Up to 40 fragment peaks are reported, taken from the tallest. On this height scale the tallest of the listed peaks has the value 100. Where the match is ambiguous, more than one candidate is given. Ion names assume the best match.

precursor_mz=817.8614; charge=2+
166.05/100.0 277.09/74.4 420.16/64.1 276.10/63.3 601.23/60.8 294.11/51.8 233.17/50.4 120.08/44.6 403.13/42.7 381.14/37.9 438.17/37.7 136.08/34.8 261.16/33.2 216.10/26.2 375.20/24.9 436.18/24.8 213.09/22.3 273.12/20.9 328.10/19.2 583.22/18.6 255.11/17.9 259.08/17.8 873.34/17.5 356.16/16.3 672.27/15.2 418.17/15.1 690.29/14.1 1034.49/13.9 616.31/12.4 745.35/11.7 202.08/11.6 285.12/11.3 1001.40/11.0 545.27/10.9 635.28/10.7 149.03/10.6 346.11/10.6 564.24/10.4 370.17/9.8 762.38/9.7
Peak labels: 120.08 Imm-F, 136.08 Imm-Y, 166.05 y1+, 202.08 internal NS, 216.10 internal SQ, 233.17 a2+, 255.11 internal GSQ-H2O, 261.16 b2+, 273.12 internal GSQ, 276.10 y2-H2O+, 277.09 y2-NH3+, 294.11 y2+, 375.20 b3+, 381.14 y3+, 420.16 y4-H2O+, 436.18 internal YGSQ, 438.17 y4+, 545.27 b5-H2O+, 583.22 y5-H2O+, 601.23 y5+, 616.31 b6-H2O+, 672.27 y6+, 745.35 b8-NH3+, 762.38 b8+, 873.34 y9+, 1001.40 y11+, 1034.49 b12+
Proposed sequence: FLNSTAGASGGAYGSQM(+15.99)
Probability: 0.99
Modifications: oxidation on M17 | Calculated monoisotopic mass: 1633.7042 Da | Explained intensity: 81% | Cleavages seen: 10 of 16

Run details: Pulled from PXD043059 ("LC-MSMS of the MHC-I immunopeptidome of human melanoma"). Species: Homo sapiens. Conditions of this sample: extract: MHC class I immunoprecipitated peptides. The peptides were not produced by a protease digestion step. What were the spectra measured on? orbitrap.